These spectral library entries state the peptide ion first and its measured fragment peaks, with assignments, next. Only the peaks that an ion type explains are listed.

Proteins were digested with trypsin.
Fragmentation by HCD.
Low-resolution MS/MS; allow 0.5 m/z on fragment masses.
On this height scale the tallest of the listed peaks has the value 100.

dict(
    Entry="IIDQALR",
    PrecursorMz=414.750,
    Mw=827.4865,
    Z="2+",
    mz_values=[157.2, 175.1, 199.2, 227.2, 244.2, 271.3, 288.2, 359.3, 487.4, 488.3, 602.5, 603.4, 715.5, 716.5],
    intensity_values=[5, 15, 60, 7, 10, 6, 4, 8, 36, 3, 100, 11, 35, 6],
    label=["y1-H2O+", "y1+", "a2+", "b2+", "y4++", "y2-NH3+", "y2+", "y3+", "y4+", "y4+ isotope", "y5+", "y5+ isotope", "y6+", "y6+ isotope"]
)
Confidence in the match: 0.98